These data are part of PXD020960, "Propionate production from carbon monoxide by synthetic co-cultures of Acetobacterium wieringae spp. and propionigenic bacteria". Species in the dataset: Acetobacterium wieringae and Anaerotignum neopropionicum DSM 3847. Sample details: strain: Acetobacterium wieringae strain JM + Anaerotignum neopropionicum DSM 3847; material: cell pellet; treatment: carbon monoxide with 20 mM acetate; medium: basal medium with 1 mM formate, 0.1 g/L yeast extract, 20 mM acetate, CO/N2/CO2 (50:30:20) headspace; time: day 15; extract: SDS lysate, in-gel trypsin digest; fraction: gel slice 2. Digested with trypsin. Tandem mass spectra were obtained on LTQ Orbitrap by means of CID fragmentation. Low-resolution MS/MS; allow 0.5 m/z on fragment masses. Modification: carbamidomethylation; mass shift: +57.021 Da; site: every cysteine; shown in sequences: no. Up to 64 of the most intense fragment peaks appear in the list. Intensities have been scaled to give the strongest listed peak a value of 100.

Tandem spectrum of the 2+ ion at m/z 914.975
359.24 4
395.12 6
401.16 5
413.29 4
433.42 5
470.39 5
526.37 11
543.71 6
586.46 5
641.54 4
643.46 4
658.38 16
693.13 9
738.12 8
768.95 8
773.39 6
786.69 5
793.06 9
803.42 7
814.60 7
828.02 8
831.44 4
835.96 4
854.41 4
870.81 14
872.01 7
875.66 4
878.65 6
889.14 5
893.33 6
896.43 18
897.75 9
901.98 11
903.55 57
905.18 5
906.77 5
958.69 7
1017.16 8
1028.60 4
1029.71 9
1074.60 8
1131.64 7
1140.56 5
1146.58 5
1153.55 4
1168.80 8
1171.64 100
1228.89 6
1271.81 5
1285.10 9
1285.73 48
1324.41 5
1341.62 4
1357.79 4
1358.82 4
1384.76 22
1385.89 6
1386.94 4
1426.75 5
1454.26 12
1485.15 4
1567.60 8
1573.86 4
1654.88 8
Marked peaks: 903.55 = y(8), 1074.60 = y(10) +GN, 1171.64 = y(11) +P, 586.46 = y(11)²⁺, 1285.73 = y(12) +N, 643.46 = y(12)²⁺, 1384.76 = y(13) +V, 693.13 = y(13)²⁺, 793.06 = y(15)²⁺ +SI, 658.38 = b(6), 1341.62 = b(13), 1654.88 = b(16) +ILS, 470.39 = y(4)-H2O, 526.37 = b(5)-H2O, 1426.75 = a(14), 1385.89 = y(13) 13C
Possible peptides:
- MISIVNPGNPTGCILSR, probability 0.99
Modified residues: only the fixed ones
Backbone bonds with an ion: 8 of 16
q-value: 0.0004
Order not shown by the fragments: M1-I2, S3-I4, G8-N9, P10-C13, I14-S16